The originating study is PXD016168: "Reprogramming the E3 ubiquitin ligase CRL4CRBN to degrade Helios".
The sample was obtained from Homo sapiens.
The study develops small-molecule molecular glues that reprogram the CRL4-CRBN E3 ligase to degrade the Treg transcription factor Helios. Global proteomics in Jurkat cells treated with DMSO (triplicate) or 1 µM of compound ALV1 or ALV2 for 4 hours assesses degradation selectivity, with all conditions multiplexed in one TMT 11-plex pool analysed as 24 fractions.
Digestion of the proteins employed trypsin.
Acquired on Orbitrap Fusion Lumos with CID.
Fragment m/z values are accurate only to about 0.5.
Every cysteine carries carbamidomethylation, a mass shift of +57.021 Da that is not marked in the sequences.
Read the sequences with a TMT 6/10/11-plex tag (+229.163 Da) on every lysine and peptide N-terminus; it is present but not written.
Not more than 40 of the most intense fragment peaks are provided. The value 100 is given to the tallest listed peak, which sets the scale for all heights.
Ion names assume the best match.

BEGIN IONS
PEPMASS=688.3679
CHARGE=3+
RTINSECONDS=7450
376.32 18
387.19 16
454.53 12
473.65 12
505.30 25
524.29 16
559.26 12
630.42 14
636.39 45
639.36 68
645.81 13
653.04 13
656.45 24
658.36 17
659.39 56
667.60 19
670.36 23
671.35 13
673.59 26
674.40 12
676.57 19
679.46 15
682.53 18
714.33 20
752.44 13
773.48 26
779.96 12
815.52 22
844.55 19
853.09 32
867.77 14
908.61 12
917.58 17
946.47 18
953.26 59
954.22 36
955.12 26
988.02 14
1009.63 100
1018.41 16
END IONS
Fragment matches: 376.32 (y1); 505.30 (y2); 559.26 (y7++); 630.42 (b4); 636.39 (y3); 645.81 (b10++); 682.53 (parent-H2O+++); 714.33 (b11++); 773.48 (y4); 779.96 (b12++); 815.52 (b6); 844.55 (b13++); 946.47 (b7); 1018.41 (y6)
Assignment: VSTLGQMVNMHMEK
Conf.: near certain
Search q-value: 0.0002
Measured neutral mass: 2062.082 Da